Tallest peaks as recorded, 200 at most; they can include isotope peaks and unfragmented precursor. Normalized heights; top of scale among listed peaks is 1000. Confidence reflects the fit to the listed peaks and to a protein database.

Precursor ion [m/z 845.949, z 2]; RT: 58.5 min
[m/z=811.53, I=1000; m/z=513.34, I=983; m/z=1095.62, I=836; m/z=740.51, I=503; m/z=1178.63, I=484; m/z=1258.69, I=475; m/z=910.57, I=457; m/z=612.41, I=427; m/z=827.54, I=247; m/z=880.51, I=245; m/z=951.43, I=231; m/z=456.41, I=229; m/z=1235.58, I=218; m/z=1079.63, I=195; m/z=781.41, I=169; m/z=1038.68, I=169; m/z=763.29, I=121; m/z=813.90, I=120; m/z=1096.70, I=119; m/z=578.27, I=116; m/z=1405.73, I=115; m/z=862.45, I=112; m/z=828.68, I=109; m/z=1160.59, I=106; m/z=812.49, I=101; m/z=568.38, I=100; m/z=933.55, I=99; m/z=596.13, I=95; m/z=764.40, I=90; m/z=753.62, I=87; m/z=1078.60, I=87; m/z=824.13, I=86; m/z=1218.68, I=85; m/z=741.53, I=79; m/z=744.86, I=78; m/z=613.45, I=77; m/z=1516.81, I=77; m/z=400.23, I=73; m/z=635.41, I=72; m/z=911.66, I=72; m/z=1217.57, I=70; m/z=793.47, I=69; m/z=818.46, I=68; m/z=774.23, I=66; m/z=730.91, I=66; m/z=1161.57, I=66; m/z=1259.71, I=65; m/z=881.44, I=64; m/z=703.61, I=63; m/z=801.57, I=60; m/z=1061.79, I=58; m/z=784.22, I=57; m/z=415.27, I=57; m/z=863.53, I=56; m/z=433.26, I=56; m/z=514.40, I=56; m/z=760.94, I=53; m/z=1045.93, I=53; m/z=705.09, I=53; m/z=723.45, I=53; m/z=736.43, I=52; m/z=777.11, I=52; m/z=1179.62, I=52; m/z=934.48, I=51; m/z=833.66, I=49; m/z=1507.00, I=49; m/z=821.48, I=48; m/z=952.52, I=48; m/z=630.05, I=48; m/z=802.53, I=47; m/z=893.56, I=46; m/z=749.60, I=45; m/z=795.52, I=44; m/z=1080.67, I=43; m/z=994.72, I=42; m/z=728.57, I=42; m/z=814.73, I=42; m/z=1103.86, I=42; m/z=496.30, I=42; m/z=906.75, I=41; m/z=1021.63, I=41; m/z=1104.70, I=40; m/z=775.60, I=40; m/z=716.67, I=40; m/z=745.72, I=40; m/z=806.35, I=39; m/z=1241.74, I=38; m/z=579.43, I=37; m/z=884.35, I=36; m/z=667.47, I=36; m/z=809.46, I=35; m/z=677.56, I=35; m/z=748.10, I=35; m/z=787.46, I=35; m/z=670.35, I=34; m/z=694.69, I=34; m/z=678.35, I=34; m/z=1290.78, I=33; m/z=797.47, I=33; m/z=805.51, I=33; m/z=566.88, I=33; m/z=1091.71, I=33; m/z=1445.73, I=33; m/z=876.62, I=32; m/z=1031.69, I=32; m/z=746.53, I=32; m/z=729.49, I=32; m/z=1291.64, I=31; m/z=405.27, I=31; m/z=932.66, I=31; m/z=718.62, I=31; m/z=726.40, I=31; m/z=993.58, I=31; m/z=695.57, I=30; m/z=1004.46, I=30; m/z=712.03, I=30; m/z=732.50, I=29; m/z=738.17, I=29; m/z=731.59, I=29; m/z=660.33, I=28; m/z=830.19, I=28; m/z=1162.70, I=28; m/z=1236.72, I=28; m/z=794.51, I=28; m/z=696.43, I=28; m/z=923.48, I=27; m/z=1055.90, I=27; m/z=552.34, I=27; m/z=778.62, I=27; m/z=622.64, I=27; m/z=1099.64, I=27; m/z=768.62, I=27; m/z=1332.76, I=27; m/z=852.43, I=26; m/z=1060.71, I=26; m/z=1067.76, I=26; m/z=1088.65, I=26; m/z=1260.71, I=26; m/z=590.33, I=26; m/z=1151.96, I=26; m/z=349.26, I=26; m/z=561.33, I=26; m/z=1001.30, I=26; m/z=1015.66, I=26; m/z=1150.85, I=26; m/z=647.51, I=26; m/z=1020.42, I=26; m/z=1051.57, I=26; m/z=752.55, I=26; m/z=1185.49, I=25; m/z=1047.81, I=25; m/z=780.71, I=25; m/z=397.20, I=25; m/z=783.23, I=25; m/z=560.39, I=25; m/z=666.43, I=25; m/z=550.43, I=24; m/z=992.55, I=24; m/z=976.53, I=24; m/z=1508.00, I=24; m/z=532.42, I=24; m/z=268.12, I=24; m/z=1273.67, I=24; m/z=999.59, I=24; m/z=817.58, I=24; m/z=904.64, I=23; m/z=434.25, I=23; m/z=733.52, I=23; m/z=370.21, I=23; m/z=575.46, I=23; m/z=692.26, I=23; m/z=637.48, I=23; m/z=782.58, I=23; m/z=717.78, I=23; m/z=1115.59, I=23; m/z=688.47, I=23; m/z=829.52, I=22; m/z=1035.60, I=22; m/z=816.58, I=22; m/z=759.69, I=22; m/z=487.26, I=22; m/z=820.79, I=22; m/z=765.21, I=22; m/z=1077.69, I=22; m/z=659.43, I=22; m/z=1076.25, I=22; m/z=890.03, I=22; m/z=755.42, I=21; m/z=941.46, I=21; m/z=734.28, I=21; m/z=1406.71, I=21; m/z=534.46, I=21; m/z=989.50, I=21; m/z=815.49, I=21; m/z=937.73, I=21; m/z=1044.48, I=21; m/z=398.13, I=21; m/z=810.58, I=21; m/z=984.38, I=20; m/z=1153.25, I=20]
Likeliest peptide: SPTFYGQVAQVGPLAR
Conf.: confident
Modified residues: none
Molecular formula: C77H119N21O22
Monoisotopic mass: 1689.8839 Da
Matched intensity: 63%
Bonds covered: 13 of 15
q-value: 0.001
Neutral mass: 1689.883 Da
Residues whose order the peaks leave open: S1-T3
Annotation:
b3-18: 268.12
a4: 405.27
b4-18: 415.27
b4: 433.26
y4: 456.41
y5: 513.34
y5 iso1: 514.40
a5: 568.38
b5-18: 578.27
b5-18 iso1: 579.43
b5: 596.13
y6: 612.41
y6 iso1: 613.45
b6-18: 635.41
y7: 740.51
y7 iso1: 741.53
b7-18: 763.29
b7: 781.41
b7 iso1: 782.58
y8: 811.53
y8 iso1: 812.49
b8-18: 862.45
b8-18 iso1: 863.53
b8: 880.51
b8 iso1: 881.44
y9-17: 893.56
y9: 910.57
y9 iso1: 911.66
b9-18: 933.55
b9: 951.43
b9 iso1: 952.52
y10-17: 1021.63
y10: 1038.68
y11-17: 1078.60
b10: 1079.63
b10 iso1: 1080.67
y11: 1095.62
y11 iso1: 1096.70
b11-18: 1160.59
b11: 1178.63
b11 iso1: 1179.62
b12-17: 1218.68
b12: 1235.58
b12 iso1: 1236.72
y12-17: 1241.74
y12: 1258.69
y12 iso1: 1259.71
b13: 1332.76
y13: 1405.73
y13 iso1: 1406.71
b14: 1445.73
b15: 1516.81

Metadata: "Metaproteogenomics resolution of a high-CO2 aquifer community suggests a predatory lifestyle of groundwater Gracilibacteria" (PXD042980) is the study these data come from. Metaproteogenomics of a high-CO2 cold-water geyser groundwater community enriched in Gracilibacteria, sampled over a 12-day time series. Groundwater was sequentially filtered onto 0.2-µm and 0.1-µm filters; metaproteomes were measured for a time series of 0.2-µm filters, pooled size fractions and a bulk 0.1-µm filter to infer Gracilibacteria lifestyle from expressed proteins. Conditions of this sample: organism: groundwater microbial community; material: filtered groundwater biomass; setting: high-CO2 cold-water geyser groundwater; extract: SDS protein extract, in-gel tryptic digest. Digestion of the proteins employed trypsin. How were the spectra acquired? On LTQ Orbitrap Elite, using CID. Low-resolution MS/MS; allow 0.5 m/z on fragment masses.